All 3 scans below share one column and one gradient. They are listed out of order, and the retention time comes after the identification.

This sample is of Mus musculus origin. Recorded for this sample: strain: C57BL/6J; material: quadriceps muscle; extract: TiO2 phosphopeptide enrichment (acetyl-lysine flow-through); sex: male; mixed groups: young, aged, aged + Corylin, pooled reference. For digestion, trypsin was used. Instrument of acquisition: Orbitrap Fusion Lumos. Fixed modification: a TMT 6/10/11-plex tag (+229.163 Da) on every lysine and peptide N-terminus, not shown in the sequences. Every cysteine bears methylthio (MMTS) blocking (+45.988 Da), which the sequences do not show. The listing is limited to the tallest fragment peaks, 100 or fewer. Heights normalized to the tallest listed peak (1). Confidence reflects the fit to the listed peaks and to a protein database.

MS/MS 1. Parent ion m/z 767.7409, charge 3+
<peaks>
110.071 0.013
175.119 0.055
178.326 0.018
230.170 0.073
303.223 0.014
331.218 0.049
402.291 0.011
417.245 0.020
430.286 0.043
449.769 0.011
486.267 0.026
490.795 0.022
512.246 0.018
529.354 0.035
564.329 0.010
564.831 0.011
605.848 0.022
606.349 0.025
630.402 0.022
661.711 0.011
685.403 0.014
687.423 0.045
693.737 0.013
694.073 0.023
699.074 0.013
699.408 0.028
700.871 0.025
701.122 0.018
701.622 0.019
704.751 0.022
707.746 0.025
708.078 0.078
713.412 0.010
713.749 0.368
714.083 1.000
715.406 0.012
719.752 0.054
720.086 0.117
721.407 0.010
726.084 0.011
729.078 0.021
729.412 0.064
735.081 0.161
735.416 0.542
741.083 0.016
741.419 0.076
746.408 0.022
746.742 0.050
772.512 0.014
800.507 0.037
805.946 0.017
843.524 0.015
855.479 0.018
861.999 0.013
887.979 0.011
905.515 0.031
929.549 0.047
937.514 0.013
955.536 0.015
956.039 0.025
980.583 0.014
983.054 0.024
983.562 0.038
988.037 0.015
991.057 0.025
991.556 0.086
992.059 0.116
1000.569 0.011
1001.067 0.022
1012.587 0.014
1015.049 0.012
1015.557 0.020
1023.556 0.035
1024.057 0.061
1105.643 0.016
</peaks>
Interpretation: TVVTGIEM(+15.99)FHKS(+79.97)LER
Certainty: near certain
Fragment ions:
175.12 → y1 +R
417.25 → y3 +LE
331.22 → b1 +T
430.29 → b2 +V
529.35 → b3 +V
630.40 → b4 +T
687.42 → b5 +G
800.51 → b6 +I
929.55 → b7 +E
486.27 → y4-98
843.52 → y5-98
980.58 → y6-98
490.80 → y6-98^2
564.33 → y7-98^2
1012.59 → b8-64
303.22 → a1
402.29 → a2
772.51 → a6
735.08 → prec-98^3
746.41 → prec-64^3
110.07 → imm(H)
230.17 → whole tag
564.83 → y7-98^2 iso1
746.74 → prec-64^3 iso1
tR = 54.9 min

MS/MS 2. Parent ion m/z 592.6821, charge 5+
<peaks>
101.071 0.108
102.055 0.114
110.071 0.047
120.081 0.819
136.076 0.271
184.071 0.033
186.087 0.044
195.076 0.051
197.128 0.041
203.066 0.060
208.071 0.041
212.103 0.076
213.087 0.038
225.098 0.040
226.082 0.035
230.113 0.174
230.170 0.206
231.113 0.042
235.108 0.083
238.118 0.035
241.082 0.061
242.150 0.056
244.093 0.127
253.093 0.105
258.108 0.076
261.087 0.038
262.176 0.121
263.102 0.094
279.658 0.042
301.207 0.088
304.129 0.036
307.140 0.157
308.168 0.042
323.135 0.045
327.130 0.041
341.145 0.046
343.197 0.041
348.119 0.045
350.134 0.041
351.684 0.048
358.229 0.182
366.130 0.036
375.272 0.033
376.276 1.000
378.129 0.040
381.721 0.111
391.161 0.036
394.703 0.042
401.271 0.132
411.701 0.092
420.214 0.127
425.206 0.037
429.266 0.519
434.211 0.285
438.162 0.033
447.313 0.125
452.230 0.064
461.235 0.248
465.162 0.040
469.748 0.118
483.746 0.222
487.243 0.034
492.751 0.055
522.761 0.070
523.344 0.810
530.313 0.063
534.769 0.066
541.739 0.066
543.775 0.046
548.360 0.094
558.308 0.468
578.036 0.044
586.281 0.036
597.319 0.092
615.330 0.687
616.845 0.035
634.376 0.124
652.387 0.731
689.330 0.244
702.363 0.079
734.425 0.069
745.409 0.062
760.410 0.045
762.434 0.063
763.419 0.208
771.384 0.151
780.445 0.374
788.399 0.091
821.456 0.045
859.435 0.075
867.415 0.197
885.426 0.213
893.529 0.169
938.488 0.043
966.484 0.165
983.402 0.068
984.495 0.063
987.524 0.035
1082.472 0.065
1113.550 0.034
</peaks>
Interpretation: AGAEGSS(+79.97)NVFSMFDQTQIQEFK
Certainty: very likely
Fragment ions:
376.28 → y1 +K
523.34 → y2 +F
262.18 → y2^2
652.39 → y3 +E
780.45 → y4 +Q
893.53 → y5 +I
301.21 → b1 +A
358.23 → b2 +G
429.27 → b3 +A
558.31 → b4 +E
615.33 → b5 +G
702.36 → b6 +S
983.40 → b8 +S(+79.97)N
1082.47 → b9 +V
634.38 → y3-18
762.43 → y4-18
763.42 → y4-17
381.72 → y4-18^2
616.85 → y8-18^2
597.32 → b5-18
771.38 → b7-98
885.43 → b8-98
984.50 → b9-98
401.27 → a3
530.31 → a4
212.10 → internal QT-18
230.11 → internal QT
235.11 → internal FS
242.15 → internal QI
244.09 → internal DQ
258.11 → internal QE
263.10 → internal FD
343.20 → internal TQI
391.16 → internal FDQ
101.07 → imm(Q)
102.06 → imm(E)
120.08 → imm(F)
230.17 → whole tag
tR = 65.5 min

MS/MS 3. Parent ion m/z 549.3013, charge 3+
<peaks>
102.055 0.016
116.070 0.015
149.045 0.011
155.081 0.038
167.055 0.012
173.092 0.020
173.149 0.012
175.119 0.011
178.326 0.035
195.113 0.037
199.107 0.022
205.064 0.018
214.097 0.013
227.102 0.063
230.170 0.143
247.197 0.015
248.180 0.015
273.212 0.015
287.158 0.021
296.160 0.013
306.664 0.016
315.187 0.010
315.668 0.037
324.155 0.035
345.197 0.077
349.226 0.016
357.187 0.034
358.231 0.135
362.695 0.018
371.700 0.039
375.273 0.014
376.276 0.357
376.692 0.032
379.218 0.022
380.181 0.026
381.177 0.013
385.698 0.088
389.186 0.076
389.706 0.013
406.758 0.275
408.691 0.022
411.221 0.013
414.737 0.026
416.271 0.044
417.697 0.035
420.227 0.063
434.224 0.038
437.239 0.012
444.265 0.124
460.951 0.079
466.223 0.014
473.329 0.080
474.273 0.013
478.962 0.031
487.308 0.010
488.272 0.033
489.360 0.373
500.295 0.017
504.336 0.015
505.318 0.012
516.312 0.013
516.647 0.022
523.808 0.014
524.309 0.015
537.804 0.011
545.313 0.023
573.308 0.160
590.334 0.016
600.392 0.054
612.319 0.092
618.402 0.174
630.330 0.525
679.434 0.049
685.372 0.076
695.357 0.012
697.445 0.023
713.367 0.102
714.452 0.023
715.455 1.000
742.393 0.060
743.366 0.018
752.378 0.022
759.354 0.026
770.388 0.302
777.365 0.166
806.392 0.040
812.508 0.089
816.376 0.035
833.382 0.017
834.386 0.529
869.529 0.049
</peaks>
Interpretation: DVEGM(+15.99)GPPEIK
Certainty: near certain
Fragment ions:
376.28 → y1 +K
489.36 → y2 +I
618.40 → y3 +E
715.46 → y4 +P
358.23 → y4^2
812.51 → y5 +P
406.76 → y5^2
869.53 → y6 +G
345.20 → b1 +D
444.27 → b2 +V
573.31 → b3 +E
630.33 → b4 +G
777.37 → b5 +M(+15.99)
834.39 → b6 +G
600.39 → y3-18
697.45 → y4-18
349.23 → y4-18^2
612.32 → b4-18
713.37 → b5-64
759.35 → b5-18
770.39 → b6-64
816.38 → b6-18
416.27 → a2
545.31 → a3
806.39 → a6
155.08 → internal GP
195.11 → internal PP
199.11 → internal PE-28
205.06 → internal GM(+15.99)
227.10 → internal PE
324.16 → internal PPE
381.18 → internal GPPE
437.24 → internal PPEI
102.06 → imm(E)
230.17 → whole tag
tR = 39.9 min